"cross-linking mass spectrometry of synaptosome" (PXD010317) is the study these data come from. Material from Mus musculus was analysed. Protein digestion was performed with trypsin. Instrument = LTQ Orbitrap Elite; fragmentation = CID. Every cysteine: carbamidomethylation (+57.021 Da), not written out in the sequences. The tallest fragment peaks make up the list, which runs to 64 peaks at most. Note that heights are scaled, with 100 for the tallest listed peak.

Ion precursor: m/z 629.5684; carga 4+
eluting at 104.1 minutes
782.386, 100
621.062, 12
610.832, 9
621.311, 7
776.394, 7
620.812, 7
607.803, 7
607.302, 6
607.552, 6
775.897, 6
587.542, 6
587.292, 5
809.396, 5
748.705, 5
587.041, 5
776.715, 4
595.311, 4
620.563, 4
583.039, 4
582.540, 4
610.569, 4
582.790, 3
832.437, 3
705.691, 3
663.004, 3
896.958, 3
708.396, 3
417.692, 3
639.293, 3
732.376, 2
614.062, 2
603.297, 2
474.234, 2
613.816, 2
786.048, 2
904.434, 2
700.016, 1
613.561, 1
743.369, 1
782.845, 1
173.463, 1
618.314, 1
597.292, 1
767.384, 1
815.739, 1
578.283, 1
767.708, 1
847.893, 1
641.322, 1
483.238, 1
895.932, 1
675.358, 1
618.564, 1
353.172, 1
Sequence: AVTEQGHELSNEERNLLS(fo)VAYK
Certainty: 85%
Runners-up: something else - 15%
Mods: formylation on S18; Theoretical neutral mass: 2514.2350 Da; Matched intensity: 66%; Backbone bonds with an ion: 13 of 21; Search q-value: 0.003; From protein: 14-3-3 protein beta/alpha (Ywhab, Q9CQV8); Location: 30-51; Measured neutral mass: 2514.244 Da; Residues the ladder does not order: A1-V2, G6-H7, E13-N15, S18-K22
Fragment annotation:
- y20 3+, 782.386
- y10 2+, 610.832
- y13 2+ M+1, 776.394
- y13 2+, 775.897
- y20 4+ M+2, 587.542
- y20 4+ M+1, 587.292
- y19 3+, 748.705
- y20 4+, 587.041
- y5, 595.311
- y14 2+, 832.437
- y18 3+, 705.691
- y17 3+, 663.004
- y15 2+, 896.958
- y6, 708.396
- b8-H2O 2+, 417.692
- b12-H2O 2+, 639.293
- y12 2+, 732.376
- b16 3+, 603.297
- b9-H2O 2+, 474.234
- b16 2+, 904.434
- y13-NH3 2+, 767.384
- y5-NH3, 578.283
- b15 2+, 847.893
- b9 2+, 483.238
- b16-NH3 2+, 895.932
- y11 2+, 675.358
- b7-H2O 2+, 353.172